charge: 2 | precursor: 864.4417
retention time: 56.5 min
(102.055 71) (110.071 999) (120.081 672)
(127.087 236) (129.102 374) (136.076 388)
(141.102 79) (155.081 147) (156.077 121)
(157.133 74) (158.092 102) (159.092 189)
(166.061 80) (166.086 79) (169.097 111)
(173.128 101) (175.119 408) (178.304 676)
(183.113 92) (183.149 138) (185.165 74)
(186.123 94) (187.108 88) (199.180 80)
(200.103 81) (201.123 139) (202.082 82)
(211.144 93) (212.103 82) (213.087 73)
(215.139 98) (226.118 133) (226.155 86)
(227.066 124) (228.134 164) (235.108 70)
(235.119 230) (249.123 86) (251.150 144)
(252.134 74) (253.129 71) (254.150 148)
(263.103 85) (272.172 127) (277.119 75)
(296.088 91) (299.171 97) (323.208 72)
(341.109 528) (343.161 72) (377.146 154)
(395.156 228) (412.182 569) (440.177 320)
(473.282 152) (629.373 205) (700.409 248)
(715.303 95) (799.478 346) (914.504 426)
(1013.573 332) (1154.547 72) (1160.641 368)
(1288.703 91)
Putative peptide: (pyro)-QDNVQFVDVAGVAQVR
Match probability: 0.99
Modified residues: cyclisation to pyroglutamate on the N-terminus | Molecular formula: C75H118N22O25 | Matched intensity: 44% | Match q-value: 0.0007 | Protein's organism: Scylla paramamosain | Measured neutral mass: 1726.869 Da
Identified fragments: 120.08 immonium F; 158.09 y1-NH3+; 175.12 y1+; 227.07 b2+; 228.13 int VAG; 299.17 int VAQ; 341.11 b3+; 343.16 int DVAG; 412.18 a4+; 440.18 b4+; 473.28 y4+; 629.37 y6+; 700.41 y7+; 715.30 b6+; 799.48 y8+; 914.50 y9+; 1013.57 y10+; 1160.64 y11+; 1288.70 y12+

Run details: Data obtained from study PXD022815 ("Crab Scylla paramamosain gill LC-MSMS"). The sample is from Scylla paramamosain. Digestion was done with trypsin. Instrument and fragmentation method: Orbitrap Fusion Lumos, HCD.